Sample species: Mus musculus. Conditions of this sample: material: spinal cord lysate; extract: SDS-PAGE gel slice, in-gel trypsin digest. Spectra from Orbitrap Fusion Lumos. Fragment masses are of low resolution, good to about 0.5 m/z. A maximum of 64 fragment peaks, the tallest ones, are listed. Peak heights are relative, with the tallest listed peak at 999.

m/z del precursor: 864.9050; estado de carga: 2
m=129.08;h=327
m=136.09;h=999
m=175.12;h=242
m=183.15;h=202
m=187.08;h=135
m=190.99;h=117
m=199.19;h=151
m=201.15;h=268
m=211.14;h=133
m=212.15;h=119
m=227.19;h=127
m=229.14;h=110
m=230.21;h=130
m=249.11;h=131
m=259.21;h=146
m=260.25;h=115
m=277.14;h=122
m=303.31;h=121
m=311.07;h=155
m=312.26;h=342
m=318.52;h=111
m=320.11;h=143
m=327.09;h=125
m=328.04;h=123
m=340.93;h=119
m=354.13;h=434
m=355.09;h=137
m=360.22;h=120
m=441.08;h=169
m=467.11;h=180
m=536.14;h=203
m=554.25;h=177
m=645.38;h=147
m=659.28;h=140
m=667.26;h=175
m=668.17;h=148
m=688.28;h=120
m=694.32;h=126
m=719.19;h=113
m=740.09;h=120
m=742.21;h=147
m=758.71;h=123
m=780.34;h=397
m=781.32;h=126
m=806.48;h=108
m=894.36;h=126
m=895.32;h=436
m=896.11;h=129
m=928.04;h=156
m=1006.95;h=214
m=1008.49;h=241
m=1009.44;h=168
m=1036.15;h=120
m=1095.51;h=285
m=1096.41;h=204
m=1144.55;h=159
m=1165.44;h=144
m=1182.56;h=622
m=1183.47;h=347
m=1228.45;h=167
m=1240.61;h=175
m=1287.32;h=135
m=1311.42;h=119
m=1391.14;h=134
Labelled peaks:
imm(Y)	136.09
y1+	175.12
b2+	190.99
y2+	312.26
b3+	354.13
b3+ isotope	355.09
y3+	441.08
b4+	467.11
b5-H3PO4+	536.14
y4+	554.25
y5+	667.26
y11++	688.28
y6+	780.34
y6+ isotope	781.32
y7+	895.32
y8+	1008.49
y8+ isotope	1009.44
y9+	1095.51
y9+ isotope	1096.41
Peptide candidates:
1. SCYLS(+79.97)SLDLLLEHR (good, 95%)
PTMs: phosphorylation on S5
Molecular formula: C72H118N19O26PS
Precursor mass error: +0.0 ppm
Bonds covered: 12 of 13
From protein: ADP-ribose glycohydrolase MACROD1 (Macrod1, Q922B1)
Protein positions: 243-256
Protein's organism: Mus musculus
Neutral mass: 1727.795 Da